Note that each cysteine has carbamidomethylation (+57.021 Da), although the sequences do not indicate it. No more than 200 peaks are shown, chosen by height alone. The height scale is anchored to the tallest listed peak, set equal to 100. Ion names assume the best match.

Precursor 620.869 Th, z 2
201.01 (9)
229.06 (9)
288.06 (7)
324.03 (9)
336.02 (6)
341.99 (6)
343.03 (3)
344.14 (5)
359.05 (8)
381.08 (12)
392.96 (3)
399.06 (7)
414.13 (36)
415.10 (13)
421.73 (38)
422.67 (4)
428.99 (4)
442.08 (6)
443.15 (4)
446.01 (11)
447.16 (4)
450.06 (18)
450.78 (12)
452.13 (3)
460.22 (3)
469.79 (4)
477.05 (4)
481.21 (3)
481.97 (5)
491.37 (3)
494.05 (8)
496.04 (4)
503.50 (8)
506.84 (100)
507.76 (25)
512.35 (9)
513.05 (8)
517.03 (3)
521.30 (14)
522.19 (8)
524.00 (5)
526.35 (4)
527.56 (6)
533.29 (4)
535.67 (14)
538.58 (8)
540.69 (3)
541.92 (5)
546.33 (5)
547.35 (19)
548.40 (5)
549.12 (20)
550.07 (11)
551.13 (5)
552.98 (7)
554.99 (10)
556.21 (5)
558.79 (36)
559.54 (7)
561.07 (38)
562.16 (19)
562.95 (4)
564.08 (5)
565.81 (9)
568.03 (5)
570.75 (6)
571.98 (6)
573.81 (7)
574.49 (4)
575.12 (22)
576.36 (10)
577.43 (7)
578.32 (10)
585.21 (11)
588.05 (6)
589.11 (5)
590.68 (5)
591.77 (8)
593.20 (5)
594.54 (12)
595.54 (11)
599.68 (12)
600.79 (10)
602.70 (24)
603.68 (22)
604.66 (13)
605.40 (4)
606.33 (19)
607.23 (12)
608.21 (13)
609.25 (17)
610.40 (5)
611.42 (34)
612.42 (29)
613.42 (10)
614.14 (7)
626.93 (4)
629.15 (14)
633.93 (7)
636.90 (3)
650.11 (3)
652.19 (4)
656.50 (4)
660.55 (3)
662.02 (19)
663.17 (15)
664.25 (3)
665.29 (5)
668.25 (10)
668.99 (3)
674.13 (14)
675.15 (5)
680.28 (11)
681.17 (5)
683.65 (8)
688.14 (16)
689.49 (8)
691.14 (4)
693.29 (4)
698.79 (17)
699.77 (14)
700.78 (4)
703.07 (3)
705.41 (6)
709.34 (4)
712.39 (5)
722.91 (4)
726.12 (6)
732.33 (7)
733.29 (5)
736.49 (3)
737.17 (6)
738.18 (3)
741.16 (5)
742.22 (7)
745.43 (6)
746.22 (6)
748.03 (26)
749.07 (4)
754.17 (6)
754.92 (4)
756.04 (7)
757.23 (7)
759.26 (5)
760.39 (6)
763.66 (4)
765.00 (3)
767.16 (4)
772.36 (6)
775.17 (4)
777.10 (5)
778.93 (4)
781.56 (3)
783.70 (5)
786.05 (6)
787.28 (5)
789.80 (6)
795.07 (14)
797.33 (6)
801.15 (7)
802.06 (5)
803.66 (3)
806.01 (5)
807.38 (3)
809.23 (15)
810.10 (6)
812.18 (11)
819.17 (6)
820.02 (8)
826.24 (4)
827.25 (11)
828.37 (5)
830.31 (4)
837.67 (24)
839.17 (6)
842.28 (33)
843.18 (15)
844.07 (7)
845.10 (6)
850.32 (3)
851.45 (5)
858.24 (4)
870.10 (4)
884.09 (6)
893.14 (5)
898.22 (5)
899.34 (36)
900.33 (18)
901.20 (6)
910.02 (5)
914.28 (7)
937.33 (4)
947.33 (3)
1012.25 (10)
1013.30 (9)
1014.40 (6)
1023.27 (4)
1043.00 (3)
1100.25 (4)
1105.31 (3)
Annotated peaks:
414.13  y4
561.07  y5 +F
674.13  y6 +L
842.28  y8 +PA
421.73  y8^2
899.34  y9 +G
450.06  y9^2
506.84  y10^2 +L
229.06  b2 +EV
341.99  b3 +L
399.06  b4 +G
496.04  b5 +P
680.28  b7 +AL
827.25  b8 +F
324.03  b3-H2O
381.08  b4-H2O
549.12  b6-H2O
809.23  b8-H2O
201.01  a2
611.42  parent-H2O^2
415.10  y4 13C
675.15  y6 13C
681.17  b7 13C
810.10  b8-H2O 13C
828.37  b8 13C
843.18  y8 13C
900.33  y9 13C
First choice: EVLGPALFPGLK
Certainty: 0.99
Monoisotopic mass: 1239.7227 Da | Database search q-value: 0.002 | Precursor neutral mass: 1239.723 Da | Stretches of unproven order: E1-V2, P9-K12

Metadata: enzyme=trypsin. Fragmentation technique: CID. Fragment tolerance: 0.5 m/z.